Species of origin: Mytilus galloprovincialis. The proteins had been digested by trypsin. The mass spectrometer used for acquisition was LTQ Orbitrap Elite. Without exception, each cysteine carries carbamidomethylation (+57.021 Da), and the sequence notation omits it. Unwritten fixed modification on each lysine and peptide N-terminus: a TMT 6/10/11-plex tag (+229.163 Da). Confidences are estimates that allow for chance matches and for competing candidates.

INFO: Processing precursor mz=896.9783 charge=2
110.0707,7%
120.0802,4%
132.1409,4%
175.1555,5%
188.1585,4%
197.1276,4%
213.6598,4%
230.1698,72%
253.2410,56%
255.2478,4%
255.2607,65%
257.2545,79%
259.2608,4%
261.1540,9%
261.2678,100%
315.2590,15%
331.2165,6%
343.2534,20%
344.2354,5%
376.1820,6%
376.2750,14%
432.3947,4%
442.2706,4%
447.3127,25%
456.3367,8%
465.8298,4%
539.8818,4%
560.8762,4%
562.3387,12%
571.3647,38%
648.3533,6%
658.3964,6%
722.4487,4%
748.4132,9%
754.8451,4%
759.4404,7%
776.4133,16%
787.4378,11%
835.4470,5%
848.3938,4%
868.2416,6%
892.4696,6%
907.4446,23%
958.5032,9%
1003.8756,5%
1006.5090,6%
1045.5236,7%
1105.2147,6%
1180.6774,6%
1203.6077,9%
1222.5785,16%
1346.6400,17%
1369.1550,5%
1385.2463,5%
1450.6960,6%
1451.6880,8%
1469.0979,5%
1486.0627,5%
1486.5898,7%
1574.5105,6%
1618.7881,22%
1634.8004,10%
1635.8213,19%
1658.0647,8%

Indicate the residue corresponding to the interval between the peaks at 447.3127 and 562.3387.
Gap of 115.0260 observed, consistent with residue mass 115.0269 for aspartate (D).

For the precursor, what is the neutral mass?
1791.942 Da, which is the difference m/z − 1.00728 multiplied by 2.

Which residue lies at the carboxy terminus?
K, that is, lysine.

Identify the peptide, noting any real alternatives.
LLDSENGSWDAK
Confidence: 99%

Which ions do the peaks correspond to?
tag ion	230.1698
a1	315.2590
b1	343.2534
y1	376.2750
y2	447.3127
b2	456.3367
y3	562.3387
b3	571.3647
b4	658.3964
y4	748.4132
a5	759.4404
b5	787.4378
y5	835.4470
y6	892.4696
b7	958.5032
y7	1006.5090
y9	1222.5785
b10	1346.6400
y11	1450.6960
y11 M+1	1451.6880

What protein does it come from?
Uncharacterized protein (MGAL_10B083560, A0A8B6CHE2), residues 89 to 100.

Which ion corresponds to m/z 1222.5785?
That's y9 at m/z 1222.5785, in other words the last 9 residues (SENGSWDAK), charge 1+.

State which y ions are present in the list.
y1, y2, y3, y4, y5, y6, y7, y9 and y11.